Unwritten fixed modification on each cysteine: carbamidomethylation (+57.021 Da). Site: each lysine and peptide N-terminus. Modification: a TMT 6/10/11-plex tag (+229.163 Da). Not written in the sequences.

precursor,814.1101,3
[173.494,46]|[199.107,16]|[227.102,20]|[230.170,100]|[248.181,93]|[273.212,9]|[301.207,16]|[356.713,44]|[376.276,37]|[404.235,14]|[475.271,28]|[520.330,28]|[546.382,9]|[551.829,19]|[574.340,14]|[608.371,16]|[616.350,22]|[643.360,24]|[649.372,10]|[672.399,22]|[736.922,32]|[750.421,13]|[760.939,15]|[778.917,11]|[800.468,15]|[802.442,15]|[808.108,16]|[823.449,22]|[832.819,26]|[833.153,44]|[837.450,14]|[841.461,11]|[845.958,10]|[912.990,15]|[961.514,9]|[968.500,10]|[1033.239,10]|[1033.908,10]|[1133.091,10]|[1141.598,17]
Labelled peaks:
intact tag	230.170
a1	273.212
b1	301.207
y1	376.276
y3	520.330
b6++	551.829
b7++	608.371
b4	616.350
y4	649.372
b8++	672.399
b9++	736.922
y5	750.421
b10++	802.442
parent-H2O+++	808.108
y6	837.450
b11++	845.958
y12++	912.990
y7	968.500
Rank 1: AISDKELQEMSTEGSK
Probability correct: 99%
Mods: only the fixed ones
Calculated monoisotopic mass: 2439.3135 Da
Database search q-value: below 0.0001

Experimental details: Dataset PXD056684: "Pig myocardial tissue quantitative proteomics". Sample: Sus scrofa domesticus. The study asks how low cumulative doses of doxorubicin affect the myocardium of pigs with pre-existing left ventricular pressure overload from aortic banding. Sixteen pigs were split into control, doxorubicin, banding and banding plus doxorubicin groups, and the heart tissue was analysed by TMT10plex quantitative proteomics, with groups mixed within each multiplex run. Sample details: strain: Large White; material: myocardial tissue. Enzyme: trypsin. MS instrument: Orbitrap Fusion | fragmentation: HCD.